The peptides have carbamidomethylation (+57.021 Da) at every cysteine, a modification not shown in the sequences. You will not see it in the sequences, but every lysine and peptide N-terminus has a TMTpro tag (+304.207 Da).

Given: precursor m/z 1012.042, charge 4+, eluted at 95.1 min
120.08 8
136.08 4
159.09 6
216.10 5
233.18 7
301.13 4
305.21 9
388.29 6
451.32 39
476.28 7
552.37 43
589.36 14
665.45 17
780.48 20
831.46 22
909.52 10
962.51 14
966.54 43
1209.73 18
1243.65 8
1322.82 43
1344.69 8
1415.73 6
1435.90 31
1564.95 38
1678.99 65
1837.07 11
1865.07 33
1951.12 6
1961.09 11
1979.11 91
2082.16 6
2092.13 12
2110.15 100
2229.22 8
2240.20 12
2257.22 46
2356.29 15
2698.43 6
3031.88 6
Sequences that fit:
- LTKEEILDNWNM[+15.9949]FVGSQATNYGEDLTK (confidence 90%)
Chemical formula: C161[13C]21H285N37[15N]6O57S | Matched intensity: 36% | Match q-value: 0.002 | Precursor neutral mass: 4044.139 Da | Residues the ladder does not order: L1-E5, D8-Q17, N20-Y21
Identified fragments: F immonium 120.08, Y immonium 136.08, W immonium 159.09, whole tag 305.21, y1 451.32, y2 552.37, y3 665.45, y4 780.48, y5 909.52, y6 966.54, b5 1209.73, y8 1243.65, b6 1322.82, y9 1344.69, y10 1415.73, b7 1435.90

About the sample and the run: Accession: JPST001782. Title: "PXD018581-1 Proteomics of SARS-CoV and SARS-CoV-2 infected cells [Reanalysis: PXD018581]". Sample conditions: organism: Homo sapiens; strain: H1299; material: cells. Protease used: trypsin. Tandem mass spectra were obtained on Q Exactive HF-X.